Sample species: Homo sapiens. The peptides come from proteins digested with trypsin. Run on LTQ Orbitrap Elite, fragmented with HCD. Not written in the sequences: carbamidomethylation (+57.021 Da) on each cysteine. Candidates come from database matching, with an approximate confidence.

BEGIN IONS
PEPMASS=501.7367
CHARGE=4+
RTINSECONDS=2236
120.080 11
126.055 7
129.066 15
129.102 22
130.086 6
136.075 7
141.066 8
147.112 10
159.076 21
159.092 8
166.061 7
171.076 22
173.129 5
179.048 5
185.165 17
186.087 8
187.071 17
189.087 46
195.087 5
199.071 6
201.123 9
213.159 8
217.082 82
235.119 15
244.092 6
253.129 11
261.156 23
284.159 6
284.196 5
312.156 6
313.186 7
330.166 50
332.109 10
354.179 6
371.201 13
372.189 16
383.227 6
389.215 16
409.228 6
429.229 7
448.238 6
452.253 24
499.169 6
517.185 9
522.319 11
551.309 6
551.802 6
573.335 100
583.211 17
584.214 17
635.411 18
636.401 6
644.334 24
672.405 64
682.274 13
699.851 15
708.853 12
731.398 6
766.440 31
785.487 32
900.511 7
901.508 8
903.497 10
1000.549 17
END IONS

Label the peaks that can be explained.
253.129 -> y2 +PH; 409.228 -> y3 +R; 522.319 -> y4 +L; 766.440 -> y6 +ML; 903.497 -> y7 +H; 452.253 -> y7++; 1000.549 -> y8 +P; 551.309 -> y9++ +T; 644.334 -> y11++ +GE; 708.853 -> y12++ +E; 217.082 -> b2 +SE; 332.109 -> b3 +D; 517.185 -> b6 +AGG; 235.119 -> y2-H2O; 699.851 -> y12-H2O++; 199.071 -> b2-H2O; 189.087 -> a2; 186.087 -> internal AGG; 244.092 -> internal DAG

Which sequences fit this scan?
SEDAGGAEGETPHMLLRPH, probability 99%

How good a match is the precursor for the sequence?
Calculated m/z 501.7364 implies an error of +0.5 ppm.

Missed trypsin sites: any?
No missed cleavages.

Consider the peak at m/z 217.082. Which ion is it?
m/z 217.082 corresponds to b2, i.e. the first 2 residues (SE), charge 1+.

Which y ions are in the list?
y2, y3, y4, y6, y7, y8, y9, y11 and y12.